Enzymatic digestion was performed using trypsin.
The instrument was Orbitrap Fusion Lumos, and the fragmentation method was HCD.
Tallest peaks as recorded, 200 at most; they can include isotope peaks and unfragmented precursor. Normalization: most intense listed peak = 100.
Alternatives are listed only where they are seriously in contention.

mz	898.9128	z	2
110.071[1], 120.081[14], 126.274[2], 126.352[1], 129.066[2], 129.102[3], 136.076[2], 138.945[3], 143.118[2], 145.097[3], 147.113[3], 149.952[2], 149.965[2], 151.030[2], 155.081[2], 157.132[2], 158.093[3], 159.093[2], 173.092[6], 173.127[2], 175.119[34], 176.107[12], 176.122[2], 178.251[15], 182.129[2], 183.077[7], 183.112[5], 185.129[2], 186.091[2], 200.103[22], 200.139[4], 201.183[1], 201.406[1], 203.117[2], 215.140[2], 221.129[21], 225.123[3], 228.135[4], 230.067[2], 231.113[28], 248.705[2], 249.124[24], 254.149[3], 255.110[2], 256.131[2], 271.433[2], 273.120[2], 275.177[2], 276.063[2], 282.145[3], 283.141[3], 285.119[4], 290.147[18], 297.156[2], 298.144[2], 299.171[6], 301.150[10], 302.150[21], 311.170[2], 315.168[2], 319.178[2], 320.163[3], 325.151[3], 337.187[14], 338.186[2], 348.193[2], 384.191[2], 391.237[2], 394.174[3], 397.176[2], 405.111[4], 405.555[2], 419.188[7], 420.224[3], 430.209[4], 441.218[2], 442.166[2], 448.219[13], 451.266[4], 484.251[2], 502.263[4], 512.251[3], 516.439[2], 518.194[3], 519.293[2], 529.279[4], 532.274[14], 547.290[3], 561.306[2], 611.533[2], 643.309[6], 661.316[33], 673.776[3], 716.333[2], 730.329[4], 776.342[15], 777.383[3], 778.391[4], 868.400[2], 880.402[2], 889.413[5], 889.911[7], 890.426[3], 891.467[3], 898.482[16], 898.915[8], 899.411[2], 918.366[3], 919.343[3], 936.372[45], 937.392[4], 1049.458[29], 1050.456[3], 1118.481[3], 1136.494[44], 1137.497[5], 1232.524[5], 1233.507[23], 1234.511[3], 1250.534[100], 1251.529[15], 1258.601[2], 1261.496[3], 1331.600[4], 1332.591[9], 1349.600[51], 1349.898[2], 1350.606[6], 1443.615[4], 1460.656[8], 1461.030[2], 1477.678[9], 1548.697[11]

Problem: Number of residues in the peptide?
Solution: Number of residues: 15.

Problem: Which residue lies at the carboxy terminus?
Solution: Arginine, symbol R.

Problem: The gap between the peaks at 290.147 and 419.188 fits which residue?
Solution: For a gap of 129.041, the match is glutamate (E), with residue mass 129.043.

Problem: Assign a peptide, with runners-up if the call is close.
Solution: FTAQVNSLC(+57.02)DELEDR
Match probability: 0.99

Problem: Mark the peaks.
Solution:
175.12	y1
290.15	y2
419.19	y3
532.27	y4
661.32	y5
776.34	y6
936.37	y7
1049.46	y8
1250.53	y10
1349.60	y11
1477.68	y12
1548.70	y13
249.12	b2
320.16	b3
448.22	b4
547.29	b5
1136.49	b10
158.09	y1-NH3
273.12	y2-NH3
918.37	y7-H2O
919.34	y7-NH3
1232.52	y10-H2O
1233.51	y10-NH3
1331.60	y11-H2O
1332.59	y11-NH3
730.33	y12-H2O++
231.11	b2-H2O
302.15	b3-H2O
430.21	b4-H2O
529.28	b5-H2O
221.13	a2
420.22	a4
519.29	a5
889.91	p-H2O++
898.92	p++
145.10	internal TA-CO
155.08	internal TA-H2O
173.09	internal TA
200.10	internal AQ
200.14	internal QV-CO
228.14	internal QV
276.06	internal C(+57.02)D
283.14	internal TAQ-H2O
297.16	internal NSL-H2O
299.17	internal AQV
301.15	internal TAQ
315.17	internal NSL
405.11	internal C(+57.02)DE
518.19	internal LC(+57.02)DE
120.08	imm(F)
176.12	y1 M+1
899.41	p++ M+1
1050.46	y8 M+1
1137.50	b10 M+1
1234.51	y10-NH3 M+1
1251.53	y10 M+1
1350.61	y11 M+1

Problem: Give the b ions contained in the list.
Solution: b2, b3, b4, b5 and b10.

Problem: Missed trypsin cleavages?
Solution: It has none.

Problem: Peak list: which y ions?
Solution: y1, y2, y3, y4, y5, y6, y7, y8, y10, y11, y12 and y13.

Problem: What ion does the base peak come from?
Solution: The identity of the m/z 1250.534 peak is y10: the last 10 residues (NSLCDELEDR), charge 1+.